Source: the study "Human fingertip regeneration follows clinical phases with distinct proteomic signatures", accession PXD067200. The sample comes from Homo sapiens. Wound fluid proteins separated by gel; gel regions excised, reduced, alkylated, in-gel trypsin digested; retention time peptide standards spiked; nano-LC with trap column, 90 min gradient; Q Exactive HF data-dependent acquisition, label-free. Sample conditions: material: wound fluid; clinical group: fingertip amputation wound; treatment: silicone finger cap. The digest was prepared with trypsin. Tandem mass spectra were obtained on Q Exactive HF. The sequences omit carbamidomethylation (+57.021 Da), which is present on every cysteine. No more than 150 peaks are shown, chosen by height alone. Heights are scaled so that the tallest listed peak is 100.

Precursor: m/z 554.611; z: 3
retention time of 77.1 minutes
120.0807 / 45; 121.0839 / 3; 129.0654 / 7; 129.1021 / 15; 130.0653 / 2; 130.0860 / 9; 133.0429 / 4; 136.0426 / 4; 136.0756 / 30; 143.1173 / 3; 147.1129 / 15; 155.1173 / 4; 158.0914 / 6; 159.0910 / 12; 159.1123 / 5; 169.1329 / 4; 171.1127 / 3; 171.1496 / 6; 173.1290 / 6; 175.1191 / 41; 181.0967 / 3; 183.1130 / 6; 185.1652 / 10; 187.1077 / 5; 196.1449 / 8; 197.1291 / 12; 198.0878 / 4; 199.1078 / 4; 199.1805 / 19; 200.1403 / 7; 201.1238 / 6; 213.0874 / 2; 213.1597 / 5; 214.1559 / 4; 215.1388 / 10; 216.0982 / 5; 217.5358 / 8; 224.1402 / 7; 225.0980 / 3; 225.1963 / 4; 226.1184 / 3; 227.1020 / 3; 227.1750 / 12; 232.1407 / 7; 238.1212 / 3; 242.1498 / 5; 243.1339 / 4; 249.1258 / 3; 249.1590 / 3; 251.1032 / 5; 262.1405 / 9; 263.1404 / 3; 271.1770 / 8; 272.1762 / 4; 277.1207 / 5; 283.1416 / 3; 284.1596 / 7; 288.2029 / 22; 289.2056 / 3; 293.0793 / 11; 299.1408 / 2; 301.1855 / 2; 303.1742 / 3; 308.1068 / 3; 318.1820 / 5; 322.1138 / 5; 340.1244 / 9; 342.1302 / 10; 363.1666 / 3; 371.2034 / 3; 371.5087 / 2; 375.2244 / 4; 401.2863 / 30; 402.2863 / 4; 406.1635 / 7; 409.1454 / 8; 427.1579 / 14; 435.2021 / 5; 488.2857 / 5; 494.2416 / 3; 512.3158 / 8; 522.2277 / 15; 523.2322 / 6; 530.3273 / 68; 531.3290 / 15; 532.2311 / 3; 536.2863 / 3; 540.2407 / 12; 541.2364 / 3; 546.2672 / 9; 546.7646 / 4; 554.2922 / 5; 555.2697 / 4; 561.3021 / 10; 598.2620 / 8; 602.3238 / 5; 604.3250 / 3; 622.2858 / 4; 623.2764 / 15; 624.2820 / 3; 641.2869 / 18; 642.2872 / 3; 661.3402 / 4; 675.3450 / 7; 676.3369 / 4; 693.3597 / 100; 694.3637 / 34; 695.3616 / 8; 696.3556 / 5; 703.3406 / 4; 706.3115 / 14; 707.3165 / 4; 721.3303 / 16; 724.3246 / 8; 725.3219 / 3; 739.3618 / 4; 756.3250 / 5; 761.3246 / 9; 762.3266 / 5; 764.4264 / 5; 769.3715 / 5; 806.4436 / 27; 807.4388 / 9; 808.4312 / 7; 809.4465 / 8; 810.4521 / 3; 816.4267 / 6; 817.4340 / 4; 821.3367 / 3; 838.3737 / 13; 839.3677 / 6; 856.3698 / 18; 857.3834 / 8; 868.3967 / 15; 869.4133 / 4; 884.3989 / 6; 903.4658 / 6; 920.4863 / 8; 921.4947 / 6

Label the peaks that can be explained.
y1+ = 175.1191 | y2+ = 288.2029 | y3+ = 401.2863 | y4+ = 530.3273 | y5+ = 693.3597 | y6+ = 806.4436 | y7+ = 920.4863 | b3+ = 340.1244 | b4+ = 427.1579 | b5+ = 540.2407 | b6+ = 641.2869 | y1-NH3+ = 158.0914 | y2-NH3+ = 271.1770 | y4-H2O+ = 512.3158 | y5-H2O+ = 675.3450 | y5-NH3+ = 676.3369 | y7-NH3+ = 903.4658 | b3-H2O+ = 322.1138 | b4-H2O+ = 409.1454 | b5-H2O+ = 522.2277 | b6-H2O+ = 623.2764 | b7-H2O+ = 724.3246 | b8-H2O+ = 838.3737 | internal SL-CO = 173.1290 | internal SL-H2O = 183.1130 | internal LT-H2O = 197.1291 | internal TN-H2O = 198.0878 | internal IL-CO = 199.1805 | internal SL = 201.1238 | internal LT = 215.1388 | internal TN = 216.0982 | internal SH = 225.0980 | internal IL = 227.1750 | internal EI = 243.1339 | internal IM[Dioxidation]-CO = 249.1258 | internal IM[Dioxidation] = 277.1207 | internal M[Dioxidation]E = 293.0793 | internal IM[Dioxidation]E = 406.1635 | y2+ 13C = 289.2056 | y3+ 13C = 402.2863 | b5-H2O+ 13C = 523.2322 | y4+ 13C = 531.3290 | b6-H2O+ 13C = 624.2820 | b6+ 13C = 642.2872 | y5+ 13C = 694.3637 | y5+ 13C2 = 695.3616 | b7-H2O+ 13C = 725.3219 | y7+ 13C = 921.4947

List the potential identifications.
DSHSLTTNIM[Dioxidation]EILR
Conf.: good

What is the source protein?
Fibrinogen alpha chain (FGA, P02671), residues 101 to 114.